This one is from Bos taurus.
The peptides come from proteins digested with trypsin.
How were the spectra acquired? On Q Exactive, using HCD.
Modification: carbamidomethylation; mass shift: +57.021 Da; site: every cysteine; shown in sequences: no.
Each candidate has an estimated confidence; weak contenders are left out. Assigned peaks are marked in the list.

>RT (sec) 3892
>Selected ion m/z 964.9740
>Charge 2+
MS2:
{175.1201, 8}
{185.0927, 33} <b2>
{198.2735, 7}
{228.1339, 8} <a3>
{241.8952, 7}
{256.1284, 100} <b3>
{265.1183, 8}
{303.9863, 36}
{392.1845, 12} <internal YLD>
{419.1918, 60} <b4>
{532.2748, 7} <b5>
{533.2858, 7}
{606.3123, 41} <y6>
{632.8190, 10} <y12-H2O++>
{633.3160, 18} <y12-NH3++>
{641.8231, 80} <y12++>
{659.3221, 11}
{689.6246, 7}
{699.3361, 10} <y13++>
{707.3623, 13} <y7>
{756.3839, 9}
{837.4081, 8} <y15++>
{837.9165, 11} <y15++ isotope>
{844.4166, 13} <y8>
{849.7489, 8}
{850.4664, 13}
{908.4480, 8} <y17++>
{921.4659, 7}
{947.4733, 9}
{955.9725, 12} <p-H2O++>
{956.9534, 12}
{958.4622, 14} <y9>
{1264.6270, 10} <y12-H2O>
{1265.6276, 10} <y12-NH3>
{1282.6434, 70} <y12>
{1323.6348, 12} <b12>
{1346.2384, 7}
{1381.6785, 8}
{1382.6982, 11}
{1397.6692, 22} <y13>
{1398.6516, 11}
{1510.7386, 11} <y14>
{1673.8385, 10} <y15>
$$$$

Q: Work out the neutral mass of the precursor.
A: In daltons, 1927.933, from (m/z − 1.00728) × 2.

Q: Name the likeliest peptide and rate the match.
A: {"[+42.0106]-AAAYLDPNLNHTPSSSTK": 0.99}

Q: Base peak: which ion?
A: What appears at m/z 256.1284 is b3, namely the first 3 residues (AAA), charge 1+.

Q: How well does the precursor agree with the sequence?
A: Theoretical m/z = 964.9711, thus error = +3.0 ppm.